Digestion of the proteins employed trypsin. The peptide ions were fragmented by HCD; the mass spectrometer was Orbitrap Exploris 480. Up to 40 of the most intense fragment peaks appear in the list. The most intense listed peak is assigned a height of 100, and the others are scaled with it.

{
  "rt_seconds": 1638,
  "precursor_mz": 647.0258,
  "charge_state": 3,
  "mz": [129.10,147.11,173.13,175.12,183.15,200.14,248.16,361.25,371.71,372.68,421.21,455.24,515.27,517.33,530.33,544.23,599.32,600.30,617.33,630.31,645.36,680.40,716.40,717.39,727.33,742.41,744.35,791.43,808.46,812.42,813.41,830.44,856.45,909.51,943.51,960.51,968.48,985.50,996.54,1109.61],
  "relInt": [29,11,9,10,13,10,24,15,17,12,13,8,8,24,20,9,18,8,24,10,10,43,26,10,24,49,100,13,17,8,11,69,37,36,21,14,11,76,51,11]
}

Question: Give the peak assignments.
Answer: 129.10 [y1-H2O], 147.11 [y1], 248.16 [y2], 361.25 [y3], 517.33 [y5], 599.32 [b6-H2O], 600.30 [b6-NH3], 617.33 [b6], 680.40 [y6], 716.40 [b7], 791.43 [y7-NH3], 808.46 [y7], 812.42 [b8-H2O], 813.41 [b8-NH3], 830.44 [b8], 909.51 [y8], 943.51 [b9], 996.54 [y9], 1109.61 [y10]

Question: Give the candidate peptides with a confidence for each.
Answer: KNSSLSVNLSTQYGVITK
Certainty: 99%

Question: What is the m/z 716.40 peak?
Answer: The identity of the m/z 716.40 peak is b7: the first 7 residues (KNSSLSV), charge 1+.